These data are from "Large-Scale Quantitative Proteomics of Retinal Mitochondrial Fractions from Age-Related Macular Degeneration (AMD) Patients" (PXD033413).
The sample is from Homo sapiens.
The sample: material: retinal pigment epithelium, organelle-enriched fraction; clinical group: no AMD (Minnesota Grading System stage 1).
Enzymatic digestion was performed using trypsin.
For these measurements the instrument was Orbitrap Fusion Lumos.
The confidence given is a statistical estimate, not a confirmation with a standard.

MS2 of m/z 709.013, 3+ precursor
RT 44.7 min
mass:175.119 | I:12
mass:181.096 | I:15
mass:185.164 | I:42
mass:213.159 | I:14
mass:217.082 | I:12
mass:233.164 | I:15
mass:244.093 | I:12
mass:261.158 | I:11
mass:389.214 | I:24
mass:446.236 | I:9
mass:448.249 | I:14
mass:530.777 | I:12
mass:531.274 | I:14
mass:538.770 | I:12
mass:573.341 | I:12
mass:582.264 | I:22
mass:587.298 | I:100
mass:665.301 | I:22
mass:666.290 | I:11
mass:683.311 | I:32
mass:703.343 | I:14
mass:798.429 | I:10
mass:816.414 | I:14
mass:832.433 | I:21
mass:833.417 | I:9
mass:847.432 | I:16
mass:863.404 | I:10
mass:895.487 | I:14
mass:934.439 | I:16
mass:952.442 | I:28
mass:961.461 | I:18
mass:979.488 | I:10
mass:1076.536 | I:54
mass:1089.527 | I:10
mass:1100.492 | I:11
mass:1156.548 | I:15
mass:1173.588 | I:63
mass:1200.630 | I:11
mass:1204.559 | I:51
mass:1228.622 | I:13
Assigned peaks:
* 175.119 = y1
* 217.082 = ES internal
* 446.236 = y4
* 538.770 = y9(2+)
* 582.264 = b6
* 587.298 = y10(2+)
* 665.301 = b7-H2O
* 666.290 = b7-NH3
* 683.311 = b7
* 703.343 = y6
* 816.414 = y7
* 863.404 = b9-H2O
* 934.439 = b10-H2O
* 952.442 = b10
* 961.461 = y8-H2O
* 979.488 = y8
* 1076.536 = y9
* 1156.548 = y10-NH3
* 1173.588 = y10
Interpretation: SHSGNVTPTAPPYLQESSPR
Estimated confidence: 90%
Calculated mass: 2124.0236 Da; Intensity explained: 57%; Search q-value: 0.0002; Protein match: Type 2 phosphatidylinositol 4,5-bisphosphate 4-phosphatase (PIP4P2, Q8N4L2); Residues: 16-35; Protein's organism: Homo sapiens; Cleavage: one end was not made by the enzyme; Stretches of unproven order: S1-V6, P8-A10, Q15-E16, S17-P19